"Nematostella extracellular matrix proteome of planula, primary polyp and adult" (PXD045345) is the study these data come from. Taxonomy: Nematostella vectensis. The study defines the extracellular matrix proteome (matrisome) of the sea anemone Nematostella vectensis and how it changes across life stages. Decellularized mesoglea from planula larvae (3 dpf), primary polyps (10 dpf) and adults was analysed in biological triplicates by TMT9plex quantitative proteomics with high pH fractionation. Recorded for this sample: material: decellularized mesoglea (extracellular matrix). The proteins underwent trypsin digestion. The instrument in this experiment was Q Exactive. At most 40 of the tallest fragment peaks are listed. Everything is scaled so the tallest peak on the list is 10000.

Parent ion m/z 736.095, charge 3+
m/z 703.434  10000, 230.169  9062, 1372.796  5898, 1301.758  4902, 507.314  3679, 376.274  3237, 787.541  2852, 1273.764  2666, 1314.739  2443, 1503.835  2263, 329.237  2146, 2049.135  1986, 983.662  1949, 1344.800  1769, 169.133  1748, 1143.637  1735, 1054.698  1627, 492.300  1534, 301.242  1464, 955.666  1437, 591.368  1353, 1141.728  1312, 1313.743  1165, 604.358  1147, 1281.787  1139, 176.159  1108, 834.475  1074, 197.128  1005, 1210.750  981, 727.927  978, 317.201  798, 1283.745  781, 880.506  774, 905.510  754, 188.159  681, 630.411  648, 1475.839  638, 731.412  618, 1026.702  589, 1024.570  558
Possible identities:
1. [TMT6plex]-SIK[TMT6plex]PVASC[Carbamidomethyl]AMPVMK[TMT6plex] [0.99]
Formula: C89[13C]12H175N20[15N]3O24S3
Matched intensity: 73%
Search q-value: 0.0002
From protein: NADH-ubiquinone oxidoreductase 75 kDa subunit, mitochondrial (NEMVEDRAFT_v1g226219, A7RI03)
Position in protein: 89-102
Order taken from the database: I2-K3, P4-V5, P11-V12
Fragment annotation: int PV-CO (169.133); int PV (197.128); whole tag (230.169); b1 (317.201); y1 (376.274); y2 (507.314); y4 (703.434); b3 (787.541); y5 (834.475); y6 (905.510); a5 (955.666); b5 (983.662); a6 (1026.702); b6 (1054.698); b7 (1141.728); a8 (1273.764); b8-H2O (1283.745); b8 (1301.758); a9 (1344.800); b9 (1372.796); a10 (1475.839); b10 (1503.835)